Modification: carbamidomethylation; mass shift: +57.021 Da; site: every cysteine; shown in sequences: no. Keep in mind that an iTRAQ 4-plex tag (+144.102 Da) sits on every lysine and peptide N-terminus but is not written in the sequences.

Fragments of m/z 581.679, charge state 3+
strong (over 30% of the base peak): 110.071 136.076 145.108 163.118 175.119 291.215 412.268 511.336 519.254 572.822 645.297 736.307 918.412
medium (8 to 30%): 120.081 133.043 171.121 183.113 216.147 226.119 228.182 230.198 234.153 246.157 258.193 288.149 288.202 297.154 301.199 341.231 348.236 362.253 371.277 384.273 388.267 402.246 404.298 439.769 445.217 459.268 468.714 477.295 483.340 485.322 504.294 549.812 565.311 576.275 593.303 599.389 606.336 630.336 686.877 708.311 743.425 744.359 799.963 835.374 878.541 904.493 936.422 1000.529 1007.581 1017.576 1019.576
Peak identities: 291.215 (y1), 477.295 (y2), 606.336 (y3), 878.541 (y4), 439.769 (y4^2+), 1007.581 (y5), 504.294 (y5^2+), 572.822 (y6^2+), 630.336 (y7^2+), 686.877 (y8^2+), 743.425 (y9^2+), 258.193 (b1), 371.277 (b2), 599.389 (b4), 230.198 (a1), 110.071 (immonium H), 145.108 (whole tag)
Suggested sequence: IILDHEKEWK [high]
PTMs: only the fixed ones
Elemental formula: C73[13C]9H131N18[15N]3O20
Monoisotopic mass: 1742.0092 Da
Bond coverage: 9 of 9
Protein: Arginine--tRNA ligase, cytoplasmic (Rars1, Q9D0I9)
Organism: Mus musculus

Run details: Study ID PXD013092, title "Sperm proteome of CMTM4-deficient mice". The biological source of the sample is Mus musculus. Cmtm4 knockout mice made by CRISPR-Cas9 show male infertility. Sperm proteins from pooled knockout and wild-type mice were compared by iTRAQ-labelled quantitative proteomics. Recorded for this sample: material: sperm; itraq mix: Cmtm4 knockout and wild type. The digestion used trypsin. MS used: Q Exactive.